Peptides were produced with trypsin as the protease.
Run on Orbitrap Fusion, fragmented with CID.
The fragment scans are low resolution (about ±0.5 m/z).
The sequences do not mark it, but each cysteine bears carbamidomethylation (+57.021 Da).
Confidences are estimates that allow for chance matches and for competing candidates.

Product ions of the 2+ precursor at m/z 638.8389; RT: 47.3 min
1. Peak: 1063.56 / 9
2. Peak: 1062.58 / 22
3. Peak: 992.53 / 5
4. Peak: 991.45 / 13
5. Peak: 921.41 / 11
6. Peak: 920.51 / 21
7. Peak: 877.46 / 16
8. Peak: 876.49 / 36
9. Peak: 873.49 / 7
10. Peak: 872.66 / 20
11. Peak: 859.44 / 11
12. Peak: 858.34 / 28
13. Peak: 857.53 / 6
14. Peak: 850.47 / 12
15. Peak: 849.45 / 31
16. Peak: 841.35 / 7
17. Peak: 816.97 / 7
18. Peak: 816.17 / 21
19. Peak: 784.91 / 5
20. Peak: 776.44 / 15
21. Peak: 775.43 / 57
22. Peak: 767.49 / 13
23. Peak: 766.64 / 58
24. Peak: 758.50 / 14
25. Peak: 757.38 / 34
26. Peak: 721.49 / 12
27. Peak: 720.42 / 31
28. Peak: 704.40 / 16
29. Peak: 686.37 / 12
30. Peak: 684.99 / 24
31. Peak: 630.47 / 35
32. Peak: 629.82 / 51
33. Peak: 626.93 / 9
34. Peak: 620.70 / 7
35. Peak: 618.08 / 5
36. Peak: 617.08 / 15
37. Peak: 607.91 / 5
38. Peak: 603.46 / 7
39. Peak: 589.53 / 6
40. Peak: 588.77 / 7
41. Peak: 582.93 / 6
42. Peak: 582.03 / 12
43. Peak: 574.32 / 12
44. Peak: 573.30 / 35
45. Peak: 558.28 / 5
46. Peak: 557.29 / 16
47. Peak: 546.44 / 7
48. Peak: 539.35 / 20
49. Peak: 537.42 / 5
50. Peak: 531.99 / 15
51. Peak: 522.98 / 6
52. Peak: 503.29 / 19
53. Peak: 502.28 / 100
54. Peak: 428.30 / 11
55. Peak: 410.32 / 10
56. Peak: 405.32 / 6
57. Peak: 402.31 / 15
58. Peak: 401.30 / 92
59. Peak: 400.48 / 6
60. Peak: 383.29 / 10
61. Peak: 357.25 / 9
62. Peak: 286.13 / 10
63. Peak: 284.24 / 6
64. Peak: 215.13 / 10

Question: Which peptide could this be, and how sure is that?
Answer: TLAAAEFATPER [confident, 99%]

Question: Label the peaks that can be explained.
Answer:
215.13 → b2
286.13 → b3
357.25 → b4
383.29 → y3-H2O
401.30 → y3
402.31 → y3+i
410.32 → b5-H2O
428.30 → b5
502.28 → y4
503.29 → y4+i
522.98 → y10-H2O²⁺
531.99 → y10²⁺
539.35 → b6-H2O
557.29 → b6
558.28 → b6+i
573.30 → y5
574.32 → y5+i
629.82 → precursor-H2O²⁺
686.37 → b7-H2O
704.40 → b7
720.42 → y6
721.49 → y6+i
757.38 → b8-H2O
758.50 → b8-H2O+i
775.43 → b8
776.44 → b8+i
849.45 → y7
850.47 → y7+i
876.49 → b9
877.46 → b9+i
920.51 → y8
921.41 → y8+i
991.45 → y9
992.53 → y9+i
1062.58 → y10
1063.56 → y10+i

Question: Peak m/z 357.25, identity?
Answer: Ion: b4. m/z: 357.25. Corresponds to the first 4 residues (TLAA), charge 1+.

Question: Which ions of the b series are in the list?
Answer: b2, b3, b4, b5, b6, b7, b8 and b9.